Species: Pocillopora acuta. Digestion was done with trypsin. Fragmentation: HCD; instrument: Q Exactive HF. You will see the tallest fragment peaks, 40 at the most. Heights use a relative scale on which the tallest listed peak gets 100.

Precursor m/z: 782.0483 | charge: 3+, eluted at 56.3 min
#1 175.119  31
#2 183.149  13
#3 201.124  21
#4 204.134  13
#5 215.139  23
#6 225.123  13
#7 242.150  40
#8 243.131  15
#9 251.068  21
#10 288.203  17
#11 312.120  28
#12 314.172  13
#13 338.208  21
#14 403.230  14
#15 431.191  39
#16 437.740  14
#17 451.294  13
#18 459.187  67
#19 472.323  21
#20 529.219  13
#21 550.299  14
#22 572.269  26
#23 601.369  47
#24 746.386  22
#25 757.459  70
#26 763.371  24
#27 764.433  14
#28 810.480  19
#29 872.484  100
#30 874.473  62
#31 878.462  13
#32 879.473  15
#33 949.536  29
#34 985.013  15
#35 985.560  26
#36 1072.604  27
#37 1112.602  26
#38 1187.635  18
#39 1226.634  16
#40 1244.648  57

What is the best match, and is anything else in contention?
(pyro)-QEAFLADDNLGDSLDGVEALIR [99%]

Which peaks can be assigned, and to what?
- 872.484: y8
- 757.459: y7
- 459.187: b4
- 1244.648: y12
- 601.369: y5
- 431.191: a4
- 175.119: y1
- 312.120: b3
- 1072.604: y10
- 985.560: y9
- 572.269: b5
- 472.323: y4
- 201.124: int SL
- 1187.635: y11
- 288.203: y2
- 1226.634: y12-H2O
- 314.172: int EAL

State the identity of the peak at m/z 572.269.
m/z 572.269 is identified as b5, representing the first 5 residues (QEAFL), charge 1+.

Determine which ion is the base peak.
Assignment for m/z 872.484: y8, i.e. the last 8 residues (DGVEALIR), charge 1+.

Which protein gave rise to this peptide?
SH3 domain-containing protein (pdam_00010730, A0A3M6UK04, Pocillopora damicornis), residues 489 to 510; the same sequence is also encoded elsewhere (other genes: 1).

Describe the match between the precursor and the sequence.
From the calculated m/z, 782.0483, an error of 0.0 ppm follows.